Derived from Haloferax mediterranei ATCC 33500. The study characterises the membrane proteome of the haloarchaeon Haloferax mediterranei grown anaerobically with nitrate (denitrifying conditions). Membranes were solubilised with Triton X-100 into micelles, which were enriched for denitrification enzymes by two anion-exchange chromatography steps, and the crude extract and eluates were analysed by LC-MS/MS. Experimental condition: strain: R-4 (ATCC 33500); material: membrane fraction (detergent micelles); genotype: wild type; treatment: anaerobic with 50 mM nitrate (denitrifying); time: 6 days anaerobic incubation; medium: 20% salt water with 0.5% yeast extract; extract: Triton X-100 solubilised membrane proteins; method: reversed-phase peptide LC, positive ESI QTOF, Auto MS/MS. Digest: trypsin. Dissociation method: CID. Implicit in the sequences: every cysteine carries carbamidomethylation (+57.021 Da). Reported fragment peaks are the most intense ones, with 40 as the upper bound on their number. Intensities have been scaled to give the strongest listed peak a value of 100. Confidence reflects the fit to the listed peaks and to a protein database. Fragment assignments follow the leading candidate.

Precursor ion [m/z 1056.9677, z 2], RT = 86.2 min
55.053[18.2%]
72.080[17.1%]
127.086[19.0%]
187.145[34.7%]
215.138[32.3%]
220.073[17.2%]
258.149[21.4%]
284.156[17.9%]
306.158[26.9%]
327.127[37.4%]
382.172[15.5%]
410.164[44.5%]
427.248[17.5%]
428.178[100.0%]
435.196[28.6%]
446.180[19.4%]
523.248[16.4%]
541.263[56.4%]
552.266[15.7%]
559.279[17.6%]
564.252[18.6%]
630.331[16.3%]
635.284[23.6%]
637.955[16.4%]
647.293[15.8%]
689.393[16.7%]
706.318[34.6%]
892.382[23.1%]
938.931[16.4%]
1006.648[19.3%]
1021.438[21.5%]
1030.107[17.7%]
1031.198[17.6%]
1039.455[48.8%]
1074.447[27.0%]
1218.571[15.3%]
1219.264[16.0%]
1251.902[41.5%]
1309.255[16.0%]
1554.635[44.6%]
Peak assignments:
mz,ion
306.16,y2 +MR
435.20,y3 +E
564.25,y4 +E
635.28,y5 +A
706.32,y6 +A
892.38,y8 +GE
1039.46,y9 +F
1554.64,y14
446.18,b4
559.28,b5 +L
1074.45,b10
1021.44,y9-H2O
327.13,b3-H2O
428.18,b4-H2O
541.26,b5-H2O
187.15,int TL-CO
215.14,int TL
Likeliest peptide: [Acetyl]-SQSTLGDDDLFGEAAEEMR
How sure: high, 90%
Precursor error: +12.1 ppm; Explained intensity: 57%; Bond coverage: 9 of 18; Organism: Haloferax mediterranei; Measured neutral mass: 2111.921 Da; Residues the ladder does not order: S1-T4, G6-L10, G12-E13, M18-R19